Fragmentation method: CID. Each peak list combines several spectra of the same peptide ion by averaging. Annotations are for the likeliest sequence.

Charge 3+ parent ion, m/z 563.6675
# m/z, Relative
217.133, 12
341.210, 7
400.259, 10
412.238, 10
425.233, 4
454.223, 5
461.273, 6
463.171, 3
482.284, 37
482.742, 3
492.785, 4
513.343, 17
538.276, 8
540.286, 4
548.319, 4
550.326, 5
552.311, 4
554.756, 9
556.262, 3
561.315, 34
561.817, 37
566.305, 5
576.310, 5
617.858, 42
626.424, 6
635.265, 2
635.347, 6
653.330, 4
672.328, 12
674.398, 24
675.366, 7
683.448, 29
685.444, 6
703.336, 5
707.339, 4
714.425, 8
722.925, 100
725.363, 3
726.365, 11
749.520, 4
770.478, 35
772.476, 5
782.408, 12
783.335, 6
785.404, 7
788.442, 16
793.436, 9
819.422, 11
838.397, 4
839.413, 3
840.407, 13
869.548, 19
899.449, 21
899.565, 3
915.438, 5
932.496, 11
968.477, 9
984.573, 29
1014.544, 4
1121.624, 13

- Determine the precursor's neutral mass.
  The m/z less the proton mass (1.00728), all multiplied by 3, is 1687.981 Da.

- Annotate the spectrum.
  722.925 [y13++]; 617.858 [y11++]; 561.817 [y10++ iso1]; 482.284 [y13+++]; 770.478 [y7]; 561.315 [y10++]; 984.573 [y9]; 683.448 [y6]; 674.398 [y12++]; 869.548 [y8]; 513.343 [y4]; 788.442 [y14++]; 1121.624 [y10]; 217.133 [a2]; 400.259 [y3]; 675.366 [internal PILHDV]; 626.424 [y5]; 461.273 [internal PILH]; 550.326 [b5-H2O]; 576.310 [internal PILHD]; 552.311 [y10-H2O++]; 492.785 [y9++]

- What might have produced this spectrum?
  IMPILHDVSGIIKPR
Confidence: near certain